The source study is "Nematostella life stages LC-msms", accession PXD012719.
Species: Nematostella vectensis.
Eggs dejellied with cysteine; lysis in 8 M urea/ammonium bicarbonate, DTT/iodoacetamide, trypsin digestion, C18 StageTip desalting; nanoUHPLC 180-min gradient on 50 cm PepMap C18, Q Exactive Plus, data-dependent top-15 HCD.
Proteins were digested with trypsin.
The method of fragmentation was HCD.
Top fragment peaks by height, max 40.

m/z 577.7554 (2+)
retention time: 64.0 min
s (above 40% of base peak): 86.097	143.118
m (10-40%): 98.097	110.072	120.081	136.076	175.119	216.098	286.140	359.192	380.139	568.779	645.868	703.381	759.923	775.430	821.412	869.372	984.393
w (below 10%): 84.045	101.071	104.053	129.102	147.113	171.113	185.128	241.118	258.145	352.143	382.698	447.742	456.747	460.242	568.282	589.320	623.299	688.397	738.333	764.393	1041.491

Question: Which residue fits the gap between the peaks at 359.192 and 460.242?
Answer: For a gap of 101.050, the match is threonine (T), with residue mass 101.048.

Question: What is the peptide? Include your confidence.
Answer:
1) [Carbamidomethyl]-IDMDYTPDK | fairly confident, 85%
2) other | doubtful, 15%

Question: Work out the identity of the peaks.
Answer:
mz,ion
86.097,immonium L/I
104.053,immonium M
129.102,y1-18
136.076,immonium Y
143.118,a1
147.113,y1
171.113,b1
258.145,a2
286.140,b2
359.192,y3
460.242,y4
623.299,y5
738.333,y6
869.372,y7
984.393,y8

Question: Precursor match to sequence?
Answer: The computed m/z is 577.7553; the error is therefore +0.1 ppm.

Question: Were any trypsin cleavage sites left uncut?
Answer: There are none.